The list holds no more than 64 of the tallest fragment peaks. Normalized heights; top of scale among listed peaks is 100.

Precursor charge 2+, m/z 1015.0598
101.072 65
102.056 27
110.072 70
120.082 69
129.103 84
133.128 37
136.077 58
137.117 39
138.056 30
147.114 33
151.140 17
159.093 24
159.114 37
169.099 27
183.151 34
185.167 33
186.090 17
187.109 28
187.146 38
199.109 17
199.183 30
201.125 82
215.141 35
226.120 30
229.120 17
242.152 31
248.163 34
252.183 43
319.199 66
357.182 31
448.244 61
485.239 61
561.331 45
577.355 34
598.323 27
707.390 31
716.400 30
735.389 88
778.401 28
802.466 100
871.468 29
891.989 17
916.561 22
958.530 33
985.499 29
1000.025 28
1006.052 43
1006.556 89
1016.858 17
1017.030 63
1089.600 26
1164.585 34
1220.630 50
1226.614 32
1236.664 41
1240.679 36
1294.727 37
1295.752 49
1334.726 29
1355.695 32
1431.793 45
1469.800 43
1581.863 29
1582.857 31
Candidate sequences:
1. DIQGALHSYKEIIIEATK (0.99)
Monoisotopic mass: 2028.0892 Da
Share of listed intensity explained: 49%
Protein match: Exocyst complex component 8 (EXOC8, Q8IYI6)
Species: Homo sapiens
Precursor neutral mass: 2028.105 Da
Order not shown by the fragments: D1-I2, G4-A5, S8-I12
Labelled peaks:
mz,ion
1006.556,parent-NH3++
735.389,b7
129.103,y1-H2O
201.125,a2
110.072,immonium H
319.199,y3
101.072,immonium Q
448.244,y4
485.239,b5
136.077,immonium Y
1431.793,y12
561.331,y5
1006.052,parent-H2O++
1294.727,y11
248.163,y2
147.114,y1
1355.695,b12
1582.857,b14 isotope
242.152,int. GAL
357.182,b3
707.390,y12-H2O++
716.400,y12++
1581.863,b14
598.323,b6
102.056,immonium E
229.120,b2
891.989,y16-H2O++

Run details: Source organism: Homo sapiens. Conditions of this sample: extract: whole proteome; method: triplex SILAC (light/medium/heavy), basic reversed-phase fractionation, Q Exactive; silac mix: light DMSO, medium lenalidomide 1 uM, heavy lenalidomide 10 uM; fraction: 21. Digestion enzyme: trypsin. The experiment used HCD for fragmentation.